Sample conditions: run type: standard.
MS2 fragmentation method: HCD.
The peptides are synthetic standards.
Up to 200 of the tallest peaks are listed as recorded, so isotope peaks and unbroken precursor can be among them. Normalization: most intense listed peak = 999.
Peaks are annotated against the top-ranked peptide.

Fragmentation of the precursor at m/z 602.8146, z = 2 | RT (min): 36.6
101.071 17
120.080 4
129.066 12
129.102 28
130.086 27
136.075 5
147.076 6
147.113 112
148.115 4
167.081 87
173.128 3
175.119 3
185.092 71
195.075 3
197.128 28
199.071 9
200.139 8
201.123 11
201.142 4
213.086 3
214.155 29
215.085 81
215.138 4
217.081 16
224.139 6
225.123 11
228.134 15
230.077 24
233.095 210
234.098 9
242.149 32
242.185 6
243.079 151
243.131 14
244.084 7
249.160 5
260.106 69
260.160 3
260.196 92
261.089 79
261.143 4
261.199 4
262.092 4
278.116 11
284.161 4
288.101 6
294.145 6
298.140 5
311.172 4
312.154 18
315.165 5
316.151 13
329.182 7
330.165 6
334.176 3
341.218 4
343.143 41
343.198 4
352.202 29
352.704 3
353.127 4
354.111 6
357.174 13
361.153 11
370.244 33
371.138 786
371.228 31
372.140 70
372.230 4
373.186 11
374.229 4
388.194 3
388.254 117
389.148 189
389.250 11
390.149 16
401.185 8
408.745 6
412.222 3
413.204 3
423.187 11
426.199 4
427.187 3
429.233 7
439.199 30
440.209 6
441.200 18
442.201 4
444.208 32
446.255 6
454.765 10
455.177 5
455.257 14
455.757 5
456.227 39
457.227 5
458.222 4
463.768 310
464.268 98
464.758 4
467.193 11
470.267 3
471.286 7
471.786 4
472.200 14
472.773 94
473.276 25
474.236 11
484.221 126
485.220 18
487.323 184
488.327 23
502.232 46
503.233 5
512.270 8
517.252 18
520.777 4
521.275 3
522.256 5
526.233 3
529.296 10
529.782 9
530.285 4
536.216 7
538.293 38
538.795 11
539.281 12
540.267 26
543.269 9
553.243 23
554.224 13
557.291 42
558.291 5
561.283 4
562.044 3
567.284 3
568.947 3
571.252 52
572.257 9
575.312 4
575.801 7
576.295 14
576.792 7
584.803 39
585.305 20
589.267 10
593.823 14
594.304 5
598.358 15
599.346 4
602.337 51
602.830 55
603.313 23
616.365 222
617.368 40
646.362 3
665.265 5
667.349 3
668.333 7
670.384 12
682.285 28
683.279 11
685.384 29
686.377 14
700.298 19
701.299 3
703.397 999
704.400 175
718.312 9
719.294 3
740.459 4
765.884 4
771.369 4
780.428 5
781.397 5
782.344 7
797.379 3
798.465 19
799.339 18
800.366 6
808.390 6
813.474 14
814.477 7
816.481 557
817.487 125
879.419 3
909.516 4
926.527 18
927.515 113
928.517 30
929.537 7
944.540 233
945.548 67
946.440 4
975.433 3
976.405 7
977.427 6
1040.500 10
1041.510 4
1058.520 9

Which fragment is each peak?
147.113 [y1 +K] | 260.196 [y2 +I] | 388.254 [y3 +Q] | 487.323 [y4 +V] | 616.365 [y5 +E] | 703.397 [y6 +S] | 352.202 [y6²⁺] | 816.481 [y7 +L] | 408.745 [y7²⁺] | 944.540 [y8 +Q] | 472.773 [y8²⁺] | 538.293 [y9²⁺ +M] | 261.089 [b2 +EM] | 389.148 [b3 +Q] | 502.232 [b4 +L] | 589.267 [b5 +S] | 718.312 [b6 +E] | 1058.520 [b9 +VQI] | 129.102 [y1-H2O] | 130.086 [y1-NH3] | 242.185 [y2-H2O] | 370.244 [y3-H2O] | 371.228 [y3-NH3] | 598.358 [y5-H2O] | 685.384 [y6-H2O] | 686.377 [y6-NH3] | 343.198 [y6-H2O²⁺] | 798.465 [y7-H2O] | 926.527 [y8-H2O] | 927.515 [y8-NH3] | 463.768 [y8-H2O²⁺] | 529.782 [y9-NH3²⁺] | 243.079 [b2-H2O] | 371.138 [b3-H2O] | 484.221 [b4-H2O] | 571.252 [b5-H2O] | 700.298 [b6-H2O] | 1040.500 [b9-H2O] | 233.095 [a2] | 361.153 [a3] | 474.236 [a4] | 594.304 [p-NH3²⁺] | 173.128 [int LS-CO] | 199.071 [int SE-H2O] | 200.139 [int VQ-CO] | 201.123 [int LS] | 214.155 [int QL-CO] | 217.081 [int SE] | 228.134 [int VQ] | 242.149 [int QL] | 260.106 [int MQ] | 298.140 [int SEV-H2O] | 311.172 [int QLS-H2O] | 312.154 [int LSE-H2O] | 316.151 [int SEV] | 329.182 [int QLS] | 330.165 [int LSE] | 341.218 [int VQI] | 357.174 [int EVQ] | 429.233 [int LSEV] | 444.208 [int SEVQ] | 458.222 [int QLSE] | 101.071 [Imm-Q] | 148.115 [y1+i] | 234.098 [a2+i] | 244.084 [b2-H2O+i] | 261.199 [y2+i] | 262.092 [b2+i] | 352.704 [y6²⁺+i] | 372.140 [b3-H2O+i] | 372.230 [y3-NH3+i] | 390.149 [b3+i] | 464.268 [y8-H2O²⁺+i] | 473.276 [y8²⁺+i] | 485.220 [b4-H2O+i] | 488.327 [y4+i] | 503.233 [b4+i] | 530.285 [y9-NH3²⁺+i] | 538.795 [y9²⁺+i] | 572.257 [b5-H2O+i] | 617.368 [y5+i] | 701.299 [b6-H2O+i] | 704.400 [y6+i] | 817.487 [y7+i] | 928.517 [y8-NH3+i] | 945.548 [y8+i] | 1041.510 [b9-H2O+i]

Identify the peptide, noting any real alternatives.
{"EMQLSEVQIK": "very high, 99%"}

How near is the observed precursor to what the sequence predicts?
Error in ppm: -1.9 (calculated m/z 602.8157).

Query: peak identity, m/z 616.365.
The peak at m/z 616.365 is y5: the last 5 residues (EVQIK), charge 1+.